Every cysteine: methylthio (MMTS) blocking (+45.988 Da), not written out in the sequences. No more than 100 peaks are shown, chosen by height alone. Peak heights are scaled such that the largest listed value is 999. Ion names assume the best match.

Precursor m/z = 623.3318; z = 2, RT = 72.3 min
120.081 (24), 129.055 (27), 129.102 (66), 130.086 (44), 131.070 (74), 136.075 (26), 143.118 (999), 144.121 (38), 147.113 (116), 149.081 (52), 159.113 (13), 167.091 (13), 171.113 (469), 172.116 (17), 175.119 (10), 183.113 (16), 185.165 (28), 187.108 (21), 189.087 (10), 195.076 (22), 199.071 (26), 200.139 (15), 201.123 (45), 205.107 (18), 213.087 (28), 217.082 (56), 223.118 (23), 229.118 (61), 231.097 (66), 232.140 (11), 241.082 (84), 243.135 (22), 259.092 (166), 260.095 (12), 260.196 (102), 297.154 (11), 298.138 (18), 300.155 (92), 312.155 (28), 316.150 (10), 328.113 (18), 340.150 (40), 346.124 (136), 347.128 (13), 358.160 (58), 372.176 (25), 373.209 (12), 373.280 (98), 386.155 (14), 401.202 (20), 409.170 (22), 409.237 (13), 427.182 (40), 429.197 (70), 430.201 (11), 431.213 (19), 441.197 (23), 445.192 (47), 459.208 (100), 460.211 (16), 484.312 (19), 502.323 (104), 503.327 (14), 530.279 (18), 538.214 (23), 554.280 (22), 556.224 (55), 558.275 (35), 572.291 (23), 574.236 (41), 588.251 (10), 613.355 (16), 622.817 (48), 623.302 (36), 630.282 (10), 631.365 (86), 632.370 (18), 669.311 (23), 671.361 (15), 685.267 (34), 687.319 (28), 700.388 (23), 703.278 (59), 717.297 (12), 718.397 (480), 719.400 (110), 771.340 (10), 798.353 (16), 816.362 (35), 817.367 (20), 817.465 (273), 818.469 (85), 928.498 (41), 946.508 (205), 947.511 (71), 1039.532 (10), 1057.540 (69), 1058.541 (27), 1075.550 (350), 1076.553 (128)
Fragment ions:
mz,ion
129.10,y1-H2O+
130.09,y1-NH3+
143.12,a2+
144.12,a2+ M+1
147.11,y1+
159.11,int VS-CO
171.11,b2+
172.12,b2+ M+1
187.11,int VS
189.09,int SE-CO
199.07,int SE-H2O
201.12,int VE-CO
217.08,int SE
229.12,int VE
231.10,int EE-CO
241.08,int EE-H2O
243.14,int EL
259.09,int EE
260.10,int EE M+1
260.20,y2+
298.14,int EVS-H2O
300.16,b3+
316.15,int EVS
328.11,int SEE-H2O
340.15,int VEE-H2O
346.12,int SEE
347.13,int SEE M+1
358.16,int VEE
372.18,int EEL
373.28,y3+
401.20,a4+
409.24,y7++
429.20,b4+
430.20,b4+ M+1
445.19,int EEVS
459.21,int SEEL
460.21,int SEEL M+1
484.31,y4-H2O+
502.32,y4+
503.33,y4+ M+1
613.36,y5-H2O+
631.37,y5+
632.37,y5+ M+1
700.39,y6-H2O+
718.40,y6+
719.40,y6+ M+1
817.47,y7+
818.47,y7+ M+1
928.50,y8-H2O+
946.51,y8+
947.51,y8+ M+1
1057.54,y9-H2O+
1058.54,y9-H2O+ M+1
1075.55,y9+
1076.55,y9+ M+1
ID: AVEEVSEELLK - 99%
Modifications: none; Monoisotopic mass: 1244.6500 Da; Precursor error: -0.8 ppm; Cleavages seen: 9 of 10; Neutral mass: 1244.649 Da

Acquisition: Sample from Marchantia polymorpha. The digestion used trypsin. Instrument: Orbitrap Exploris 480 (fragmentation by HCD).